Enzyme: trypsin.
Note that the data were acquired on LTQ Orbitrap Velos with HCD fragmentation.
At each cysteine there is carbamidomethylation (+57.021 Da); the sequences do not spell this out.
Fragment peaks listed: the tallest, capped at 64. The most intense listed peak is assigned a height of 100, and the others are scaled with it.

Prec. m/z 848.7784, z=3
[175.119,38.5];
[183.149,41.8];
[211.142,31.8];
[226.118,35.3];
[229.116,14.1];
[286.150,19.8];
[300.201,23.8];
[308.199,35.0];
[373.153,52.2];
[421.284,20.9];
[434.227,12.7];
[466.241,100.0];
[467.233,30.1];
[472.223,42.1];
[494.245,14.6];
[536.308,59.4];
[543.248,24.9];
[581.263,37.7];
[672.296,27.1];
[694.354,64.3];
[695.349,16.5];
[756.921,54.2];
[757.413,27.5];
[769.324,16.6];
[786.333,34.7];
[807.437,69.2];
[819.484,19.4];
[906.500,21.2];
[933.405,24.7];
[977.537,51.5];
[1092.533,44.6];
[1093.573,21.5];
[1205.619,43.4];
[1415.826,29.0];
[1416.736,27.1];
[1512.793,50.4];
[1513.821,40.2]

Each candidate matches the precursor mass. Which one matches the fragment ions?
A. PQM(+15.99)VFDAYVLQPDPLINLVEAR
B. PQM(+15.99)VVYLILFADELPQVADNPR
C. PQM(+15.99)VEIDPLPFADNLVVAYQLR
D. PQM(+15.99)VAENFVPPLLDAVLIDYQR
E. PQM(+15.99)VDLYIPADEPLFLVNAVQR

It is D, PQM(+15.99)VAENFVPPLLDAVLIDYQR. b and y ion matches: 4 for A, 4 for B, 4 for C, 14 for D and 4 for E.

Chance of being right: 99%
Peak annotations: 175.12 (y1) | 466.24 (y3) | 581.26 (y4) | 694.35 (y5) | 807.44 (y6) | 906.50 (y7) | 977.54 (y8) | 756.92 (y13 2+) | 226.12 (b2) | 373.15 (b3) | 472.22 (b4) | 672.30 (b6) | 786.33 (b7) | 933.41 (b8) | 286.15 (y2-NH3) | 769.32 (b7-NH3) | 183.15 (int PL-CO) | 211.14 (int PL) | 229.12 (int LD) | 536.31 (int PPLLD)